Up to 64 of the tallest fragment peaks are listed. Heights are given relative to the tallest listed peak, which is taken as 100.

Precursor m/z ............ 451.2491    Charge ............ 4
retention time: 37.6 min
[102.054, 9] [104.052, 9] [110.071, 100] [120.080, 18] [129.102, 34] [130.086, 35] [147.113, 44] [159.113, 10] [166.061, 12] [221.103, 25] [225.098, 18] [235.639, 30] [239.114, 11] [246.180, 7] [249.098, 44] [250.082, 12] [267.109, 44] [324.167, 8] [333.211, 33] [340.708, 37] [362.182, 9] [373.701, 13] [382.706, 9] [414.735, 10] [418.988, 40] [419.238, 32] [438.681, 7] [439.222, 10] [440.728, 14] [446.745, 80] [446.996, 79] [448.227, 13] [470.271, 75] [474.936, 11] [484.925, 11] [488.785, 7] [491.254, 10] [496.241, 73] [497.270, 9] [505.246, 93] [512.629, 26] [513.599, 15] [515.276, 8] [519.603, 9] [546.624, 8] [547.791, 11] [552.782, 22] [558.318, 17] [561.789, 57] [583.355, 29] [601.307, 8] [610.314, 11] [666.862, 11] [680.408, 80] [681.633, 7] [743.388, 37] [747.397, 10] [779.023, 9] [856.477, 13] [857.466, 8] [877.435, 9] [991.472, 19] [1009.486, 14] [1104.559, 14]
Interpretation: EHLDRLMNLPLHSVK [high]
Elemental formula: C79H132N24O22S
Precursor mass error: +0.2 ppm
Matched intensity: 84%
Bonds covered: 12 of 14
Residues the ladder does not order: D4-L6
Peak identities:
102.05,a1
104.05,Imm-M
110.07,Imm-H
129.10,y1-18
130.09,y1-17
147.11,y1
225.10,internal HS
235.64,y4(2+)
239.11,a2
246.18,y2
249.10,b2-18
267.11,b2
324.17,internal HSV
333.21,y3
340.71,y6(2+)
362.18,b3-18
373.70,b6-18(2+)
382.71,b6(2+)
418.99,y14(4+)
419.24,y14(4+)+i
439.22,b7-18(2+)
446.75,precursor-18(4+)
447.00,precursor-17(4+)
448.23,b7(2+)
470.27,y4
474.94,y12(3+)
496.24,b8-18(2+)
505.25,b8(2+)
512.63,y13(3+)
515.28,internal RLMN
519.60,b13(3+)
552.78,b9-18(2+)
558.32,y14(3+)
561.79,b9(2+)
583.36,y5
601.31,b10-18(2+)
610.31,b10(2+)
666.86,b11(2+)
680.41,y6
877.44,b7-18
991.47,b8-18
1009.49,b8
1104.56,b9-18

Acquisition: The biological material was derived from Homo sapiens. Protein digestion was performed with trypsin. The fragmentation method was HCD.